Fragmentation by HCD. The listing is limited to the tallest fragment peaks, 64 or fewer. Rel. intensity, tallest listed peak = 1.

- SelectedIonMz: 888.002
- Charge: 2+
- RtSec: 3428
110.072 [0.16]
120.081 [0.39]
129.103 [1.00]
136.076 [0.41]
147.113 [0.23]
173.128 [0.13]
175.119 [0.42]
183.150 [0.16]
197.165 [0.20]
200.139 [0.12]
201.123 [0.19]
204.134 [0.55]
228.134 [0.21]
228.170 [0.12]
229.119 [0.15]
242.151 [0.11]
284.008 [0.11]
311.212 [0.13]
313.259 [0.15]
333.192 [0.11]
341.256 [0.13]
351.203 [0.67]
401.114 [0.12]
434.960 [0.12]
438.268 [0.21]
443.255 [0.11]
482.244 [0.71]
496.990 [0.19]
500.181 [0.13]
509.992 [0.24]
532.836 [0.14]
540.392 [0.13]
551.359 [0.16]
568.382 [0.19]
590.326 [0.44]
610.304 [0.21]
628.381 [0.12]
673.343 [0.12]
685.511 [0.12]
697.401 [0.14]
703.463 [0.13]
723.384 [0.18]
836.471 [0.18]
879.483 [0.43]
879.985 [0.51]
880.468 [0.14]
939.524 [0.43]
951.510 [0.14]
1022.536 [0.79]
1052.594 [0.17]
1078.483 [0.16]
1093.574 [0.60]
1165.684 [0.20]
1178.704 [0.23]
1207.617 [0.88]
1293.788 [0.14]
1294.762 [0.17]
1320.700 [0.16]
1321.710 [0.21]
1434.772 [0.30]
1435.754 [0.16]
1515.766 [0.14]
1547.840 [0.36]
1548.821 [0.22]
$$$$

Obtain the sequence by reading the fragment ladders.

Precursor m/z = 888.002, charge = 2+, neutral mass = 1773.989 Da.

Here is the y series, read from the C-terminus and starting from water plus a proton (19.018):
y1 147.113: +128.095 = K
y2 204.134: +57.021 = G
y3 351.203: +147.069 = F
y4 482.244: +131.041 = M
y5 610.304: +128.060 = Q
y6 723.384: +113.080 = L/I
y7 836.471: +113.087 = L/I
y(n) 1022.536: +186.065 = a gap (could be W, or A + D, or E + G, in either order)
y(n) 1093.574: +71.038 = A
y(n) 1207.617: +114.043 = N
y(n) 1320.700: +113.083 = L/I
y(n) 1547.840: +227.140 = a gap (could be A + R, or L/I + N, or Q + V, in either order)
Delta mass, final y ion to intact peptide (MH+): 227.16 = a gap (could be A + R, or K + V, in either order)

b series, read from the N-terminus, starting from a proton (1.007):
b2 228.170: +227.163 = a gap (could be K + V, in either order)
b3 341.256: +113.086 = L/I
b5 568.382: +227.126 = a gap (could be A + R, or L/I + N, or Q + V, in either order)
b(n) 939.524: +371.142 = residues not identified by this step
b(n) 1165.684: +226.160 = maybe L/I + L/I

Given the precursor mass, the b ion at 341.256 and the y ion at 1320.700 break bonds that are 114.05 apart: N

Combined: <gap 227.163>LNLNA<gap 186.065>LLQMFGK. These steps give only the mass of each gap. L = Leu or Ile.

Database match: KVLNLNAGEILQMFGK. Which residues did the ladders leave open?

227.163 Da is KV, whose residues add up to 227.163.
186.065 Da is GE, whose residues add up to 186.064.
Its calculated mass is 1773.981 Da, and the precursor gives 1773.989.

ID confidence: very strong
Explained peaks: y1 = 147.11 | y2 = 204.13 | y3 = 351.20 | y4 = 482.24 | y5 = 610.30 | y6 = 723.38 | y7 = 836.47 | y9 = 1022.54 | y10 = 1093.57 | y11 = 1207.62 | y12 = 1320.70 | y14 = 1547.84 | b2 = 228.17 | b3 = 341.26 | b5 = 568.38 | b9 = 939.52 | b11 = 1165.68 | y1-H2O = 129.10 | y3-H2O = 333.19 | b4-NH3 = 438.27 | b5-NH3 = 551.36 | a3 = 313.26 | parent-NH3(2+) = 879.48 | int LN-CO = 200.14 | int LN = 228.13 | int LQ = 242.15 | immonium F = 120.08 | parent-NH3(2+) 13C = 879.99 | y12 13C = 1321.71